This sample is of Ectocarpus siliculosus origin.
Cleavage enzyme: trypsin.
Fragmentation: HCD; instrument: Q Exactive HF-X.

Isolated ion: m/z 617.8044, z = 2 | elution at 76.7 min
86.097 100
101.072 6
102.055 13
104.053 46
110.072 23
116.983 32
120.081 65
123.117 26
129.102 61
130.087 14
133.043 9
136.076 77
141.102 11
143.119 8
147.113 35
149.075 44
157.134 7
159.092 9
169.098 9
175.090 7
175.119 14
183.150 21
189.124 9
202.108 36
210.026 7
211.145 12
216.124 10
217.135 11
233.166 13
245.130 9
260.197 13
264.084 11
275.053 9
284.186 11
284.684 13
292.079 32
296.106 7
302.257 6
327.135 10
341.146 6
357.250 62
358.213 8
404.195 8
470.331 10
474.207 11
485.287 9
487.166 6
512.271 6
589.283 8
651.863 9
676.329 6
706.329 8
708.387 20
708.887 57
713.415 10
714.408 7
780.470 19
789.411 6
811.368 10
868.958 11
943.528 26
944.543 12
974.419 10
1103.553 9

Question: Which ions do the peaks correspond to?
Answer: 147.113 is y1; 260.197 is y2; 357.250 is y3; 470.331 is y4; 780.470 is y6; 943.528 is y7; 1103.553 is y8; 292.079 is b2; 129.102 is y1-H2O; 130.087 is y1-NH3; 264.084 is a2; 183.150 is internal-LP-CO; 211.145 is internal-LP; 327.135 is internal-YY; 358.213 is internal-FLP; 487.166 is internal-C(cam)YY; 86.097 is imm. L/I; 104.053 is imm. M; 120.081 is imm. F; 133.043 is imm. C(cam); 136.076 is imm. Y

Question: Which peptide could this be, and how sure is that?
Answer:
- MC(cam)YYFLPIK: 0.99

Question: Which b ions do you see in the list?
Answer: b2.

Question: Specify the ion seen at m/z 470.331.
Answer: m/z: 470.331 | Ion: y4 | Description: the last 4 residues (LPIK), charge 1+

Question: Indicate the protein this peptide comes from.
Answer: Mesencephalic astrocyte-derived neurotrophic factor homolog (Esi_0099_0090, D8LUC3), residues 31 to 39.